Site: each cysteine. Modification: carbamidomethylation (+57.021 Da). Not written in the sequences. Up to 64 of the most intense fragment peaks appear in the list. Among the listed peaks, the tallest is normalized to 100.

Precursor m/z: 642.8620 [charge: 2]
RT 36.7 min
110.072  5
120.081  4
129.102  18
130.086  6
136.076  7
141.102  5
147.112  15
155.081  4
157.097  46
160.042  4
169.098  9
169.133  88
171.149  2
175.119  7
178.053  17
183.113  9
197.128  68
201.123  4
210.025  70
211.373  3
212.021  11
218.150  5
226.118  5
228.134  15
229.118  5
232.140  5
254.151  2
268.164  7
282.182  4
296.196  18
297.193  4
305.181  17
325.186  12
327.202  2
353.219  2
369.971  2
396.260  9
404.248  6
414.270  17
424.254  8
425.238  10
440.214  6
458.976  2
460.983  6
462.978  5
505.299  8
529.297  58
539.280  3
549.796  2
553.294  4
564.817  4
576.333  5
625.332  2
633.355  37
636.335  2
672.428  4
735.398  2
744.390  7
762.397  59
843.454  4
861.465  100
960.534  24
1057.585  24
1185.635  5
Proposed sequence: VGAPVVEGATVSAK
Confidence in the match: 0.99
Modified residues: none
Monoisotopic mass: 1283.7085 Da
Precursor error: +0.7 ppm
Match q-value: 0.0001
Precursor neutral mass: 1283.709 Da
Assigned peaks:
mz,ion
861.465,y9
169.133,internal PV-CO
197.128,internal PV
762.397,y8
529.297,y11^2
157.097,b2
633.355,y7
1057.585,y11
960.534,y10
296.196,internal PVV
129.102,a2
305.181,y3
147.112,y1
228.134,b3
325.186,b4
425.238,internal PVVE
169.098,internal AP
396.260,a5
505.299,y5
424.254,b5
268.164,internal APV
744.390,y8-H2O
404.248,y4
130.086,y1-NH3
576.333,y6
218.150,y2
141.102,internal AP-CO
226.118,internal GAP
229.118,internal VE
1185.635,y13
201.123,y2-NH3
553.294,internal PVVEGA
843.454,y9-H2O
297.193,a4
564.817,y12^2

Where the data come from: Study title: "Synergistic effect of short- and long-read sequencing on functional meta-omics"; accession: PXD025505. Conditions of this sample: organism: human gut metagenome; material: feces; clinical group: healthy; extract: protein fraction from sequential DNA/RNA/protein extraction, in-gel tryptic digest. Proteins were cut into peptides with trypsin. Measured on Q Exactive HF.